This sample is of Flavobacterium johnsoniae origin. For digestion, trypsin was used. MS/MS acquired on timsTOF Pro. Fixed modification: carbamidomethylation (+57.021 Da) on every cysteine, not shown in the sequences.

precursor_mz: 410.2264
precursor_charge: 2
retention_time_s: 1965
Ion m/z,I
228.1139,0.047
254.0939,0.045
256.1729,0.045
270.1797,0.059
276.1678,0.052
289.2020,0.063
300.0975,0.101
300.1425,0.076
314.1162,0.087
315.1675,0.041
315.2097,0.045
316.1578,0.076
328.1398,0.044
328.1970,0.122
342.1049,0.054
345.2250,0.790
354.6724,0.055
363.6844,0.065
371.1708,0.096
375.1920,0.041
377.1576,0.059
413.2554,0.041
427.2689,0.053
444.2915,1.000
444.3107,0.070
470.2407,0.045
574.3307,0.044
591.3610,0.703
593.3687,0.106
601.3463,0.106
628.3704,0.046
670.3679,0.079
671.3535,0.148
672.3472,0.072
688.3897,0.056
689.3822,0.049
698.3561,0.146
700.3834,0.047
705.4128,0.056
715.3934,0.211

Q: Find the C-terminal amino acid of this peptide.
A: Arginine, i.e. R.

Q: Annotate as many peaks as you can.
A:
* 270.1797 = internal VGL
* 328.1970 = y3-NH3
* 345.2250 = y3
* 427.2689 = y4-NH3
* 444.2915 = y4
* 574.3307 = y5-NH3
* 591.3610 = y5
* 688.3897 = y6-NH3
* 705.4128 = y6

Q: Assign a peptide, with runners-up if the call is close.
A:
1. NNFVGLR 0.98

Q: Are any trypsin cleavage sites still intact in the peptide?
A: No site was missed.

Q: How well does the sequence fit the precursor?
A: Since the calculated m/z is 410.2272, the error works out to -2.0 ppm.